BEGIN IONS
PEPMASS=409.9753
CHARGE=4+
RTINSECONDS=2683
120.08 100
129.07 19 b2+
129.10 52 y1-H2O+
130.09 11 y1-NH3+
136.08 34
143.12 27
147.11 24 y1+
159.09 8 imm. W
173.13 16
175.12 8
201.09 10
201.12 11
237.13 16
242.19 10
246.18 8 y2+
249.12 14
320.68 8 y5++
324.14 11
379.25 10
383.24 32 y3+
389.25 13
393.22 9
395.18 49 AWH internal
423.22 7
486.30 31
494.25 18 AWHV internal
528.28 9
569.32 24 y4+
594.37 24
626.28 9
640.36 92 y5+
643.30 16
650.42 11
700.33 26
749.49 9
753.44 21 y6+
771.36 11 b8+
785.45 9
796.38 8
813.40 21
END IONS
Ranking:
* AGLDKDGNLIAWHVK | 99%
Modifications: none; Elemental formula: C74H117N21O21; Monoisotopic mass: 1635.8733 Da; Precursor error: -0.7 ppm; Bonds covered: 8 of 14; Neutral mass: 1635.872 Da; Order taken from the database: A1-G2, L3-N8

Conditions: Organism(s): Maribacter sp. MAR_2009_72. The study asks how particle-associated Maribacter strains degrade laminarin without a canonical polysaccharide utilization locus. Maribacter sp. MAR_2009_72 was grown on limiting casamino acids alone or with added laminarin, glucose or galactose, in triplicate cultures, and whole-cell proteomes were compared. Digestion enzyme: trypsin. Data were collected with HCD fragmentation on Q Exactive HF.